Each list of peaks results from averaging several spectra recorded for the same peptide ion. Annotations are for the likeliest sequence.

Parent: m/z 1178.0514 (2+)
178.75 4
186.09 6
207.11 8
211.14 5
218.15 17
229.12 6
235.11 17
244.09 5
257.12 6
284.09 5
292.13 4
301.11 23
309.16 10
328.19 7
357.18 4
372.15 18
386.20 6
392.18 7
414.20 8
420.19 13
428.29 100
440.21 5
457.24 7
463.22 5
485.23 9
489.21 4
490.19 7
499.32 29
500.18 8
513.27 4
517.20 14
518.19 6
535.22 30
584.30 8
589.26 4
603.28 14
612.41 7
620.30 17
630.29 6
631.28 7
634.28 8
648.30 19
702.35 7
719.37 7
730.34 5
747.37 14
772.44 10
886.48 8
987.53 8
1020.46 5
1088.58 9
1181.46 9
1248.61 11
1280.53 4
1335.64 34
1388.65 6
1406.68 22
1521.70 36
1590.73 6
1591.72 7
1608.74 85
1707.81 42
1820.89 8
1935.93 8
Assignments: 218.15 -> y2+, 428.29 -> y4+, 499.32 -> y5+, 612.41 -> y6+, 772.44 -> y7+, 886.48 -> y8+, 987.53 -> y9+, 1088.58 -> y10+, 1248.61 -> y11+, 1335.64 -> y12+, 1406.68 -> y13+, 1521.70 -> y14+, 1608.74 -> y15+, 1707.81 -> y16+, 1820.89 -> y17+, 1935.93 -> y18+, 235.11 -> b2+, 292.13 -> b3+, 420.19 -> b4+, 535.22 -> b5+, 648.30 -> b6+, 747.37 -> b7+, 1020.46 -> b10+, 1590.73 -> y15-H2O+, 1591.72 -> y15-NH3+, 517.20 -> b5-H2O+, 518.19 -> b5-NH3+, 630.29 -> b6-H2O+, 631.28 -> b6-NH3+, 730.34 -> b7-NH3+, 207.11 -> a2+, 620.30 -> a6+, 719.37 -> a7+, 186.09 -> int. GQ, 211.14 -> int. PL, 229.12 -> int. DI, 244.09 -> int. QD, 257.12 -> int. AGQ, 301.11 -> int. GQD, 328.19 -> int. DIV, 357.18 -> int. QDI, 372.15 -> int. AGQD, 414.20 -> int. GQDI, 489.21 -> int. TNC(cam)L
Proposed peptide: YAGQDIVSN(deam)ASC(cam)TTNC(cam)LAPLAK 99%
Formula: C98H159N27O36S2
Matched intensity: 84%
Bond coverage: 18 of 21
From protein: Glyceraldehyde-3-phosphate dehydrogenase A (gapA, P0A9B2)
Location: 139-160
Stretches of unproven order: Y1-A2, P19-L20, A21-K22

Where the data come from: Sample from Escherichia coli. Ions fragmented via HCD.